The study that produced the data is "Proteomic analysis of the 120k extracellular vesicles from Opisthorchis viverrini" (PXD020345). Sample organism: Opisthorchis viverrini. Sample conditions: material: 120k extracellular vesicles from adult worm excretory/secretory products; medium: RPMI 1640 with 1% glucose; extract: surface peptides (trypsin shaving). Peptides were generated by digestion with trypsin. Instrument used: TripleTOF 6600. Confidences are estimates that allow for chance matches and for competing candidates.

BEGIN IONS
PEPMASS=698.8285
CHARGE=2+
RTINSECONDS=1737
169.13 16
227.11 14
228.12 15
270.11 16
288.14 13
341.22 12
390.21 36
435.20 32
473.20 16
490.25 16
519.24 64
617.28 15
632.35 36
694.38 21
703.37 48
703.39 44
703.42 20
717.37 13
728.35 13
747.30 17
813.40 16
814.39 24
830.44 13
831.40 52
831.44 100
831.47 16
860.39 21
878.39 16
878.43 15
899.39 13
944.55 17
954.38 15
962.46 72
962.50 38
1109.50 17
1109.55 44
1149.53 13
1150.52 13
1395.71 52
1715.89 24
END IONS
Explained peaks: 390.21 (y3) | 632.35 (y5) | 703.37 (y6) | 831.44 (y7) | 962.46 (y8) | 1109.55 (y9) | 814.39 (y7-17) | 270.11 (b3-18) | 747.30 (b7-18) | 860.39 (b8-18)
First choice: ASEFMQALESQR 99%
Modifications: none
Chemical formula: C58H93N17O21S
Theoretical neutral mass: 1395.6453 Da
Backbone bonds with an ion: 6 of 11
Precursor neutral mass: 1395.642 Da